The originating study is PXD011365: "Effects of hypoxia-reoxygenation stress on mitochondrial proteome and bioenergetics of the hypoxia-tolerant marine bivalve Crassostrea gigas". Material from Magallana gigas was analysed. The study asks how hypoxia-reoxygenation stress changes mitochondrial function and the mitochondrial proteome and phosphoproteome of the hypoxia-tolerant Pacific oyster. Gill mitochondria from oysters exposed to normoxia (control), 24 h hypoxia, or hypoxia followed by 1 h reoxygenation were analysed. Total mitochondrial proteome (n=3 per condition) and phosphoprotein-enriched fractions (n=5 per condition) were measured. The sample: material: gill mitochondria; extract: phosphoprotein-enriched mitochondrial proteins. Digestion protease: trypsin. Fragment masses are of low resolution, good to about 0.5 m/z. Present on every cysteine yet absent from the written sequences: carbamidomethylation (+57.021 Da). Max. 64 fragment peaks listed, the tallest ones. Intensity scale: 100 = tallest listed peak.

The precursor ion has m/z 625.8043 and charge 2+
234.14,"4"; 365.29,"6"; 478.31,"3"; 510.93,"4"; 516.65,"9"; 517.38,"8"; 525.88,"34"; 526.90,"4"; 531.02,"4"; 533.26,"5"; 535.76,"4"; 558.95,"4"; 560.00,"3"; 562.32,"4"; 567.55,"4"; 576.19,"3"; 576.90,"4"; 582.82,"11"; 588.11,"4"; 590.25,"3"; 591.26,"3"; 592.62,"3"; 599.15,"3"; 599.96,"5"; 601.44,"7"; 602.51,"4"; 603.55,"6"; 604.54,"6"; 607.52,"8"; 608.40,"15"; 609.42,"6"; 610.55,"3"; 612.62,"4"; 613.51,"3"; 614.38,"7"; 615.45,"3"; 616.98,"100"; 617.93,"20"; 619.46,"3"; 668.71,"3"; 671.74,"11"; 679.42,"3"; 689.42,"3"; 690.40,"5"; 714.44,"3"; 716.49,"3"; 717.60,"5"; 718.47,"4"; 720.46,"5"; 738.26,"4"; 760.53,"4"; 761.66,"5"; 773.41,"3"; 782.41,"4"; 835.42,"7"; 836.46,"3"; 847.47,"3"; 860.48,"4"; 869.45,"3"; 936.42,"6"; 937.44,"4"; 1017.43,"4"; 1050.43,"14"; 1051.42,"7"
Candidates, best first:
  SINTDNQLMSK, high
Mods: none | Precursor mass error: -2.6 ppm | Share of listed intensity explained: 46% | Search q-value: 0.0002 | Measured neutral mass: 1249.594 Da | Residues the ladder does not order: S1-I2, N6-Q7, S10-K11
Peak assignments: 616.98 is precursor-H2O++; 525.88 is y9++; 1050.43 is y9; 516.65 is y9-H2O++; 835.42 is y7; 1051.42 is y9 isotope; 936.42 is y8; 365.29 is y3; 720.46 is y6; 1017.43 is b9; 234.14 is y2; 937.44 is y8 isotope; 478.31 is y4; 773.41 is b7; 869.45 is b8-NH3; 836.46 is y7 isotope